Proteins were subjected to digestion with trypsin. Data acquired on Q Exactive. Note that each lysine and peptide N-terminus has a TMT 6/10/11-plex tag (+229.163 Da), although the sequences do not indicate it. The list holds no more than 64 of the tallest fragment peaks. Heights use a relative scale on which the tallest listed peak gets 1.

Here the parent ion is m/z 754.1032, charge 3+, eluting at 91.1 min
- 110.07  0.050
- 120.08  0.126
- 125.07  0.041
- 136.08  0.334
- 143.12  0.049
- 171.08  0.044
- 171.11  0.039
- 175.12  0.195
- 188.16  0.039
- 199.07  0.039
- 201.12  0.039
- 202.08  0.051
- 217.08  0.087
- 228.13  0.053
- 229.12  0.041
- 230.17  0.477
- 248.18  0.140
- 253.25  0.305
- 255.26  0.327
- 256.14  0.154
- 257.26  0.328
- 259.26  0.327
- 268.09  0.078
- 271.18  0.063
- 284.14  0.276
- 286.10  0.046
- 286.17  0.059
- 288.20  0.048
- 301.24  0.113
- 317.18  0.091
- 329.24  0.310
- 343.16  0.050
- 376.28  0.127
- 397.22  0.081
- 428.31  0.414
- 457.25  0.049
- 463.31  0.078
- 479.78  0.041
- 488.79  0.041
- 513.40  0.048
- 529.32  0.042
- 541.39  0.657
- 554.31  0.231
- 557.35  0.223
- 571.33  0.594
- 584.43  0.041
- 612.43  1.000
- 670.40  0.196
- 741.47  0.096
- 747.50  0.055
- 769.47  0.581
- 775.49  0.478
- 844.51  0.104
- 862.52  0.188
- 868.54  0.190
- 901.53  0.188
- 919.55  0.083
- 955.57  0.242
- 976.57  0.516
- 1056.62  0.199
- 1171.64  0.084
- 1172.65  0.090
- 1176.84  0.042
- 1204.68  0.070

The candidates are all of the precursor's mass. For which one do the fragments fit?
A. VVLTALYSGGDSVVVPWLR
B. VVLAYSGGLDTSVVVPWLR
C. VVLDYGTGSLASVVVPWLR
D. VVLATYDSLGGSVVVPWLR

Answer B: VVLAYSGGLDTSVVVPWLR. How many b and y ions does each candidate match? 11 for A, 19 for B, 11 for C and 12 for D.

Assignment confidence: 99%
Interpreted peaks:
175.12: y1
288.20: y2
571.33: y4
286.17: y4(2+)
670.40: y5
769.47: y6
868.54: y7
955.57: y8
1056.62: y9
1171.64: y10
329.24: b1
428.31: b2
541.39: b3
612.43: b4
775.49: b5
862.52: b6
919.55: b7
976.57: b8
1204.68: b10
271.18: y2-NH3
457.25: y3-NH3
554.31: y4-NH3
844.51: b6-H2O
901.53: b7-H2O
301.24: a1
513.40: a3
584.43: a4
747.50: a5
143.12: int. GL-CO
171.11: int. GL
199.07: int. DT-H2O
201.12: int. LD-CO
202.08: int. SGG
217.08: int. DT
228.13: int. GGL
229.12: int. LD
256.14: int. PW-CO
284.14: int. PW
343.16: int. GGLD
397.22: int. PWL
136.08: Y immonium
230.17: tag ion
1172.65: y10 13C